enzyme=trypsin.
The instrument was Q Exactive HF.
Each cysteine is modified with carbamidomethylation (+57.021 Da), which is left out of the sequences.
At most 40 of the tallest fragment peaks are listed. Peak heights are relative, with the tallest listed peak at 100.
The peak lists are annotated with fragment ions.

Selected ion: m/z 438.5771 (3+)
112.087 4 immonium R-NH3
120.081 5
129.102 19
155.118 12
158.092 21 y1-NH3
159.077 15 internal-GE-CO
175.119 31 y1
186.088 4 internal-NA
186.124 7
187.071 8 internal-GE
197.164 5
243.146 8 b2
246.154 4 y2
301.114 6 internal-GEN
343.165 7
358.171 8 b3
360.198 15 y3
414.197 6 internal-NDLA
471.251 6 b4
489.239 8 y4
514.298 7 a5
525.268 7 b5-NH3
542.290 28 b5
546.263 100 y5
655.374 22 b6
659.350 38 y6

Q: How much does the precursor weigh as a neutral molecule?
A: From (m/z − 1.00728) × 3 we get 1312.709 Da.

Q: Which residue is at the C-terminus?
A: R = arginine.

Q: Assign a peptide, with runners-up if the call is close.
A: KNDLAILGENAR
ID confidence: high, 99%

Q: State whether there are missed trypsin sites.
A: 1 altogether: after K1.

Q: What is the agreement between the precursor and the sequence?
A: Against the calculated m/z of 438.5772, the error is -0.3 ppm.

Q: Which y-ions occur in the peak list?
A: y1, y2, y3, y4, y5 and y6.

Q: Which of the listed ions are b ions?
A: b2, b3, b4, b5 and b6.